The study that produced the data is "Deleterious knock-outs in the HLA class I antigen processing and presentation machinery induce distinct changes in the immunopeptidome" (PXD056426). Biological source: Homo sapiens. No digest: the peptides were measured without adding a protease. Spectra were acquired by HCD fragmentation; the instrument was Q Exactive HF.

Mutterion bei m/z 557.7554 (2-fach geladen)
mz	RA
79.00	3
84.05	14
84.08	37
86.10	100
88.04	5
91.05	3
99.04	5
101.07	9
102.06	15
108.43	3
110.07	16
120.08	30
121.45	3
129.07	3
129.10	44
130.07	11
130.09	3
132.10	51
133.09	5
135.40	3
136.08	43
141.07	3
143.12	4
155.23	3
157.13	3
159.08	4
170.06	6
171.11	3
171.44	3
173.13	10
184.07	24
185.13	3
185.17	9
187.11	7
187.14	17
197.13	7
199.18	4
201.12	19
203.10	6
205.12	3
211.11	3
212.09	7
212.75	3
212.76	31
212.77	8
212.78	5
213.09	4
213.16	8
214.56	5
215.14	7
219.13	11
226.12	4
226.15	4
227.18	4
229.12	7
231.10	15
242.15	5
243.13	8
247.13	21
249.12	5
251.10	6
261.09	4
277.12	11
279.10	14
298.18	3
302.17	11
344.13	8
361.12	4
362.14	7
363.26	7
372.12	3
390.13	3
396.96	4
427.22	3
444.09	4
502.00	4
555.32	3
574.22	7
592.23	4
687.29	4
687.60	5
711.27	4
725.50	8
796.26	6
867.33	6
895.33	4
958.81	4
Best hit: TEMETIYDL
Probability correct: 0.98
Other contenders: none
PTMs: none
Calculated monoisotopic mass: 1113.4900 Da
Matched intensity: 36%
Backbone bonds with an ion: 5 of 8
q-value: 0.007
Source protein: RuvB-like 2 (RUVBL2, Q9Y230)
Protein positions: 166-174
Organism: Homo sapiens
Fragment ions:
m/z 132.10: y1
m/z 247.13: y2
m/z 231.10: b2
m/z 362.14: b3
m/z 592.23: b5
m/z 229.12: y2-18
m/z 213.09: b2-18
m/z 344.13: b3-18
m/z 574.22: b5-18
m/z 203.10: a2
m/z 372.12: int. EME-18
m/z 390.13: int. EME
m/z 84.05: imm. E-18
m/z 86.10: imm. L/I
m/z 88.04: imm. D
m/z 102.06: imm. E
m/z 136.08: imm. Y